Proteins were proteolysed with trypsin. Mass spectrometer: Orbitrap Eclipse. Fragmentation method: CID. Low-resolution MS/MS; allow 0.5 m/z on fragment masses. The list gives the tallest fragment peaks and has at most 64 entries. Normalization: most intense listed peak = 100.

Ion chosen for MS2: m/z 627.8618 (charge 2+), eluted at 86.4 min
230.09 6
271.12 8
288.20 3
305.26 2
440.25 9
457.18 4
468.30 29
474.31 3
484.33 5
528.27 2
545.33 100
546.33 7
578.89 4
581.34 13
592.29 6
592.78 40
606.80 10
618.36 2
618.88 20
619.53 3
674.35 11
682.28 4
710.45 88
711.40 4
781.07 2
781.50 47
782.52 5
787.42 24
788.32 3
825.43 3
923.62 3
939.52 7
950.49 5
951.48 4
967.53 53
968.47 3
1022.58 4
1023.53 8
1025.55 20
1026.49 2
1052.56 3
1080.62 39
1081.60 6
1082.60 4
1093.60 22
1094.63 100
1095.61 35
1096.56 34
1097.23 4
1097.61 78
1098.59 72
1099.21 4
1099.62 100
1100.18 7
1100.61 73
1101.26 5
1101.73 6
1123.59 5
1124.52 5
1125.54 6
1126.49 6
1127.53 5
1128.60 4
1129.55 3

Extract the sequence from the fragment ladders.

The precursor m/z of 627.8618 at charge 2+ translates to a neutral mass of 1253.709 Da.

The y series goes from the C-terminus, and its starting value is water plus a proton (19.018):
y2 288.20: +269.18 = a gap consistent with L/I + R
y3 474.31: +186.11 = W
y4 545.33: +71.02 = A
y5 674.35: +129.02 = E
y6 787.42: +113.07 = L/I
From: last y ion; to: whole peptide (MH+); difference: 467.30 = Y with the terminal +304.21

The b series goes from the N-terminus, and its starting value is a proton (1.007):
b1 468.30: +467.29 = Y with the terminal +304.21
b2 581.34: +113.04 = L/I
b3 710.45: +129.11 = E
b4 781.50: +71.05 = A
b5 967.53: +186.03 = W
b6 1080.62: +113.09 = L/I
The gap from the last b ion to the whole peptide (MH+, less water) is 156.09, which corresponds to R

(tmtpro)-YIEAWLR, calculated mass 1253.709 Da, is the peptide that was matched. These steps cannot tell L from I.

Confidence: 99%
What each peak is: y4 (545.33); b3 (710.45); b5 (967.53); b4 (781.50); b6 (1080.62); b1 (468.30); y6 (787.42); precursor-H2O++ (618.88); b2 (581.34); y5 (674.35); a1 (440.25); y2-NH3 (271.12); y4 iso1 (546.33); a5 (939.52); b6 iso1 (1081.60); b4 iso1 (782.52); b3 iso1 (711.40); y3-NH3 (457.18); y2 (288.20); y3 (474.31); b5 iso1 (968.47); y6 iso1 (788.32); y4-NH3 (528.27)